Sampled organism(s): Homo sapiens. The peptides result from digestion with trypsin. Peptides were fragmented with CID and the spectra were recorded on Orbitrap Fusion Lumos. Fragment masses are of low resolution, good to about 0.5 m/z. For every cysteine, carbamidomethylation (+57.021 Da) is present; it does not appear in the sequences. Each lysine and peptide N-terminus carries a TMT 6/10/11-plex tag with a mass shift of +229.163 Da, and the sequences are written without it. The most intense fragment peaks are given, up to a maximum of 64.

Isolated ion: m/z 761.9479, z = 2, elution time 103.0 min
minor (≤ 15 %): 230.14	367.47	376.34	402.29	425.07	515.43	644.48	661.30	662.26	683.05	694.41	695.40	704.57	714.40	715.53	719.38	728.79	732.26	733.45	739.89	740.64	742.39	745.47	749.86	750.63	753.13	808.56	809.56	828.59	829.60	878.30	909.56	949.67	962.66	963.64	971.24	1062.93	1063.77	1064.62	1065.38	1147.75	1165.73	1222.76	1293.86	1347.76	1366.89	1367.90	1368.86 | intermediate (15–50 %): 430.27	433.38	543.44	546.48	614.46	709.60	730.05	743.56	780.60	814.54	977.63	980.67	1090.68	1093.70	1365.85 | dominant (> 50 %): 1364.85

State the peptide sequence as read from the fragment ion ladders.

Charge 2+ and m/z 761.9479 put the neutral mass of the precursor at 1521.881 Da.

Series: y; read from: C-terminus; start: water plus a proton (19.018):
y1 376.34: +357.32 = K(+229.16)
y3 546.48: +170.14 = perhaps A + V, or G + L/I (order unknown)
y4 709.60: +163.12 = Y
y6 909.56: +199.96 = perhaps A + E, or L/I + S, or T + V (order unknown)
y7 980.67: +71.11 = A
y8 1093.70: +113.03 = L/I
y9 1222.76: +129.06 = E
From the last y ion to the intact peptide (MH+): 300.13 = A with the terminal +229.16

Reading the b ions from the N-terminus, with a proton (1.007) as the start:
b2 430.27: +429.26 = perhaps A + E, or L/I + S, or T + V, after taking off the terminal +229.16 (order unknown)
b3 543.44: +113.17 = L/I
b4 614.46: +71.02 = A
b6 814.54: +200.08 = perhaps A + E, or L/I + S, or T + V (order unknown)
b7 977.63: +163.09 = Y
b9 1147.75: +170.12 = perhaps A + V, or G + L/I (order unknown)
Delta (MH+ - H2O - last b): 357.13 = K(+229.16)

Sequence with mass gaps: AELA[200.08]Y[170.12]K. Any L could be I.

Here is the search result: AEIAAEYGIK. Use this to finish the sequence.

200.08: AE, 200.080 by calculation
170.12: GI, 170.106 by calculation
Total: 1521.881 Da calculated, 1521.881 Da from the precursor.

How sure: highly likely
Matched peaks:
376.34	y_1
546.48	y_3
709.60	y_4
909.56	y_6
980.67	y_7
1093.70	y_8
1222.76	y_9
430.27	b_2
543.44	b_3
614.46	b_4
814.54	b_6
977.63	b_7
1147.75	b_9
962.66	y_7-H2O
402.29	a_2
515.43	a_3
949.67	a_7
753.13	p-H2O²⁺